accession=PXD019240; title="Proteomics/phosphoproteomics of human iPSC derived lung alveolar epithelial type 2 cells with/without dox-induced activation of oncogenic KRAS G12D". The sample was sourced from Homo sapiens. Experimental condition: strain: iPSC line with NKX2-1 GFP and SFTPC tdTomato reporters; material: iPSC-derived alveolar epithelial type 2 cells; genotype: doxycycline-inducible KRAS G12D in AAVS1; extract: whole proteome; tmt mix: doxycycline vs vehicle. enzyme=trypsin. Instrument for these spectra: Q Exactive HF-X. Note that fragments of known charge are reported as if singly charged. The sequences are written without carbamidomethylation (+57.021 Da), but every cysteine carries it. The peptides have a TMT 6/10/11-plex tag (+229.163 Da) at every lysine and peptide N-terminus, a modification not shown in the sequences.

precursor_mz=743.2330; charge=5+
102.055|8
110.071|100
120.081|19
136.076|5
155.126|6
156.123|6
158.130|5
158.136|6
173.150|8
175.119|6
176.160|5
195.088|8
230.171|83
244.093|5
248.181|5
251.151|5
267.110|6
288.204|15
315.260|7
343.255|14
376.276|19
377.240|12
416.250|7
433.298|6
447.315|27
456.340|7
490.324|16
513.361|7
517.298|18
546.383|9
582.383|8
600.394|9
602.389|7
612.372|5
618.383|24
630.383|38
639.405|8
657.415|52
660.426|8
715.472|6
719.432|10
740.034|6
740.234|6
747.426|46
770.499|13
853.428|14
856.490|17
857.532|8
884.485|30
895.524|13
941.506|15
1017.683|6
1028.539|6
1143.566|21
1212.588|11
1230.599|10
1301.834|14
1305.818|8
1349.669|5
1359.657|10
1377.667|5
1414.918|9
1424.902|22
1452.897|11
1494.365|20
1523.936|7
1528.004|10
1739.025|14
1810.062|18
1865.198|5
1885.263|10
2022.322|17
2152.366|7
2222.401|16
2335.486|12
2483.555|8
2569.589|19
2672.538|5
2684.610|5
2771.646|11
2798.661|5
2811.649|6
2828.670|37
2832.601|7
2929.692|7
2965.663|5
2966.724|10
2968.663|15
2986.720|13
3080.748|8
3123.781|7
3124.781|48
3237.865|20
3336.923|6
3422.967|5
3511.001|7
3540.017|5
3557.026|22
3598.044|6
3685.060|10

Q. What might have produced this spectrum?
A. FLQEHGSDSFLAEHKLLGNIKNVAK (prob. 0.99)

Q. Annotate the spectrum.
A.
imm. E	102.055
imm. H	110.071
imm. F	120.081
HG internal	195.088
cleaved tag	230.171
EH internal	267.110
y(1)	376.276
b(1)	377.240
y(2)	447.315
b(2)	490.324
y(3)	546.383
b(3)	618.383
y(4)	660.426
a(4)	719.432
b(4)	747.426
a(5)	856.490
b(5)	884.485
b(6)	941.506
y(5)	1017.683
b(7)	1028.539
b(8)	1143.566
b(9)-H2O	1212.588
b(9)	1230.599
y(8)	1301.834
a(10)	1349.669
b(10)-H2O	1359.657
b(10)	1377.667
y(9)	1414.918
y(10)	1528.004
y(11)	1885.263
y(12)	2022.322
y(14)	2222.401
y(15)	2335.486
y(17)	2569.589
y(18)	2684.610
y(19)	2771.646
y(20)-NH3	2811.649
y(20)	2828.670

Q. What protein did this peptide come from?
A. Peptidyl-prolyl cis-trans isomerase FKBP3 (FKBP3, Q00688), residues 28 to 52.